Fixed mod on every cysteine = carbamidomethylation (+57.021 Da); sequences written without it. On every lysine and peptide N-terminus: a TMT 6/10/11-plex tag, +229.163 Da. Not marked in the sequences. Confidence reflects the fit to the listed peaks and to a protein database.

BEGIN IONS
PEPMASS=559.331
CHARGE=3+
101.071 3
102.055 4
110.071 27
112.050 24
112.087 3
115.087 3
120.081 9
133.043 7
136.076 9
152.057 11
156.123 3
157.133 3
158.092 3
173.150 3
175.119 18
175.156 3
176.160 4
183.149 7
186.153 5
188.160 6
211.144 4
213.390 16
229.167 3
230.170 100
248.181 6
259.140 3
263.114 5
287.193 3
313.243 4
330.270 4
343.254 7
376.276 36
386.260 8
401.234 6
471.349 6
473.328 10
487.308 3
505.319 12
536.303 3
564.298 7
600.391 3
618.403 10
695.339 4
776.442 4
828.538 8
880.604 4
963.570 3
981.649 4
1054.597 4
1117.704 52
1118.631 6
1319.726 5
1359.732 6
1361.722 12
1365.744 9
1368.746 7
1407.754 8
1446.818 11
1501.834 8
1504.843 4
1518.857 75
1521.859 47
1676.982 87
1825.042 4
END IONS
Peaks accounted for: 120.081 = immonium F, 136.076 = immonium Y, 230.170 = whole tag, 287.193 = b1, 376.276 = y1, 401.234 = b2, 536.303 = a3, 564.298 = b3, 695.339 = b4, 880.604 = y3, 981.649 = y4
Proposed peptide: GNYMTFKK, probability 90%
Chemical formula: C69[13C]12H129N14[15N]3O18S | Matched intensity: 24% | Bonds covered: 6 of 7 | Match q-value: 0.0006 | Source protein: ATP-binding cassette sub-family F member 1 (ABCF1, Q8NE71) | Position in protein: 531-538 | Residues whose order the peaks leave open: F6-K7

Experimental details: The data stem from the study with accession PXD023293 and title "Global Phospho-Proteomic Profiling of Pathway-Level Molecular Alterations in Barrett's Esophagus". Sample organism: Homo sapiens. enzyme=trypsin. For these measurements the instrument was Q Exactive HF-X. Multiply charged fragments may be listed at their singly charged m/z, since the data were charge-deconvoluted.